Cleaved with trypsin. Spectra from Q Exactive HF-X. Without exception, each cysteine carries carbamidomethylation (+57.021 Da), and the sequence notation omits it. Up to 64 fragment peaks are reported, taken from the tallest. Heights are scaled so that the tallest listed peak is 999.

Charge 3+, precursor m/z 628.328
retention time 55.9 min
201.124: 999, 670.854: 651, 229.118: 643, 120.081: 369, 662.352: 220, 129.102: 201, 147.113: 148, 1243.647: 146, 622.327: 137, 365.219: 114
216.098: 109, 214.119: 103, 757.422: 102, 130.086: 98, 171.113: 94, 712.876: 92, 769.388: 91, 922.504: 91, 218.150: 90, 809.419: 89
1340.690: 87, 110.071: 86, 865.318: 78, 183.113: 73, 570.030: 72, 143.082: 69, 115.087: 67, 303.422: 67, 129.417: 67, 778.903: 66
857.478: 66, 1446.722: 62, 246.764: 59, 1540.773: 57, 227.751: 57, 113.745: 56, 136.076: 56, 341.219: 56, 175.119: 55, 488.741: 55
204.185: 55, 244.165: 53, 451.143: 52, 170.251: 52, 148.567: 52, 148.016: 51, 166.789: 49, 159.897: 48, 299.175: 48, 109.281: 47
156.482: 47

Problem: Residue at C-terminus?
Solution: Lysine, i.e. K.

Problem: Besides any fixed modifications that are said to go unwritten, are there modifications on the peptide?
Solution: No modification to report.

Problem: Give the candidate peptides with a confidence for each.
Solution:
- DLVNTPPSHLFPAEFAK [0.99]

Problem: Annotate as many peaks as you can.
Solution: imm H at 110.071, imm F at 120.081, y1-H2O at 129.102, y1-NH3 at 130.086, y1 at 147.113, y3 2+ at 183.113, a2 at 201.124, int VN at 214.119, int NT at 216.098, y2 at 218.150, b2 at 229.118, y3 at 365.219, y11 2+ at 622.327, y6 at 662.352, y12 2+ at 670.854, y14-H2O 2+ at 769.388, y7 at 809.419, y8 at 922.504, y11 at 1243.647, y12 at 1340.690